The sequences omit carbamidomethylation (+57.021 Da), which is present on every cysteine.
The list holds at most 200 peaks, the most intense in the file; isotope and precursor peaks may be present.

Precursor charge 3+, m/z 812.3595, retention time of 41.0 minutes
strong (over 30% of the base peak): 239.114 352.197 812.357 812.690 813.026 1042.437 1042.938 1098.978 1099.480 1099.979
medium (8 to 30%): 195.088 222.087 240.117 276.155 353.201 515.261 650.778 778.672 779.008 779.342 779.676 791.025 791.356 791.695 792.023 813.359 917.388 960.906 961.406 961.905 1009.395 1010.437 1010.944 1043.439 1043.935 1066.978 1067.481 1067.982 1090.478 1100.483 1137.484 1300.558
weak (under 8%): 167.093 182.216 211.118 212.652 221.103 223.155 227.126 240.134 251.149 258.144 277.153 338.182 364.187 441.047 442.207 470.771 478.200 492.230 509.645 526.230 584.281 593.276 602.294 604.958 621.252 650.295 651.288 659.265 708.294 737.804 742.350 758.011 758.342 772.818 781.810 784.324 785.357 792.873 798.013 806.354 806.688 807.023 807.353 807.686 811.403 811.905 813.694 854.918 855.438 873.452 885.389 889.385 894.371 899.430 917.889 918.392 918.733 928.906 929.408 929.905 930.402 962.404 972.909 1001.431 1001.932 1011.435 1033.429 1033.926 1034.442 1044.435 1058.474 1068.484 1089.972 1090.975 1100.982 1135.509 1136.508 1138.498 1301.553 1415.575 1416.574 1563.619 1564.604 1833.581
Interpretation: THIYSGTLM(+15.99)DYKDDEGTSEEK
Confidence in the match: 99%
Also possible: -
Modifications: oxidation on M9 | Chemical formula: C102H155N25O42S | Mass error: +3.5 ppm | Matched intensity: 90% | From protein: Tyrosine-protein kinase JAK1 (JAK1, P23458) | Protein's organism: Homo sapiens
Peak assignments: 211.118 -> a2 | 221.103 -> b2-H2O | 223.155 -> int(HI-CO) | 239.114 -> b2 | 240.117 -> b2 iso1 | 251.149 -> int(HI) | 258.144 -> y2-H2O | 276.155 -> y2 | 277.153 -> int(IY) | 352.197 -> b3 | 353.201 -> b3 iso1 | 364.187 -> int(IYS) | 492.230 -> y4 | 515.261 -> b4 | 584.281 -> b5-H2O | 593.276 -> y5 | 602.294 -> b5 | 650.295 -> y6 | 650.778 -> y11^2+ | 708.294 -> y12^2+ | 742.350 -> b7-H2O | 778.672 -> y20^3+ | 779.008 -> y20^3+ iso1 | 779.342 -> y20^3+ iso2 | 779.676 -> y20^3+ iso3 | 781.810 -> y13^2+ | 791.025 -> parent-CH4SO^3+ | 791.356 -> parent-CH4SO^3+ iso1 | 791.695 -> parent-CH4SO^3+ iso2 | 792.023 -> parent-CH4SO^3+ iso3 | 806.354 -> parent-H2O^3+ | 806.688 -> parent-H2O^3+ iso1 | 807.023 -> parent-H2O^3+ iso2 | 807.353 -> parent-H2O^3+ iso3 | 812.357 -> parent^3+ | 812.690 -> parent^3+ iso1 | 813.026 -> parent^3+ iso2 | 813.359 -> parent^3+ iso3 | 855.438 -> b8-H2O | 873.452 -> b8 | 885.389 -> y16-CH4SO^2+ | 894.371 -> y8 | 917.388 -> y16^2+ | 917.889 -> y16^2+ iso1 | 918.392 -> y16^2+ iso2 | 928.906 -> y17-CH4SO^2+ | 929.408 -> y17-CH4SO^2+ iso1 | 929.905 -> y17-CH4SO^2+ iso2 | 930.402 -> y17-CH4SO^2+ iso3 | 960.906 -> y17^2+ | 961.406 -> y17^2+ iso1 | 961.905 -> y17^2+ iso2 | 962.404 -> y17^2+ iso3 | 1009.395 -> y9 | 1010.437 -> y18-CH4SO^2+ | 1010.944 -> y18-CH4SO^2+ iso1 | 1033.429 -> y18-H2O^2+ | 1033.926 -> y18-H2O^2+ iso1 | 1042.437 -> y18^2+ | 1042.938 -> y18^2+ iso1 | 1043.439 -> y18^2+ iso2 | 1043.935 -> y18^2+ iso3 | 1066.978 -> y19-CH4SO^2+ | 1067.481 -> y19-CH4SO^2+ iso1 | 1067.982 -> y19-CH4SO^2+ iso2 | 1068.484 -> y19-CH4SO^2+ iso3 | 1089.972 -> y19-H2O^2+ | 1090.478 -> y19-H2O^2+ iso1 | 1090.975 -> y19-H2O^2+ iso2 | 1098.978 -> y19^2+ | 1099.480 -> y19^2+ iso1 | 1099.979 -> y19^2+ iso2 | 1100.483 -> y19^2+ iso3 | 1135.509 -> b10 | 1136.508 -> b10 iso1 | 1137.484 -> y10 | 1300.558 -> y11 | 1301.553 -> y11 iso1 | 1415.575 -> y12 | 1416.574 -> y12 iso1

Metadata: Sample species: Homo sapiens. The study maps TNF-alpha signaling in A549 human lung carcinoma cells using SILAC-based quantitative proteomics: a phosphoproteome time course, ubiquitin remnant (diGly) profiling after 5 and 15 min TNF-alpha, and temporal pull-downs of the FLAG-TNF receptor signaling complex. A further SILAC pull-down compares the complex after SPATA2 knockdown with control siRNA. Each run holds a mix of SILAC-labelled conditions. Conditions of this sample: strain: A549; material: cells; treatment: TNF-alpha; extract: FLAG-TNF receptor complex pull-down, in-gel digestion; method: SILAC labelling; fraction: 2. For digestion, trypsin was used. Acquired with HCD fragmentation.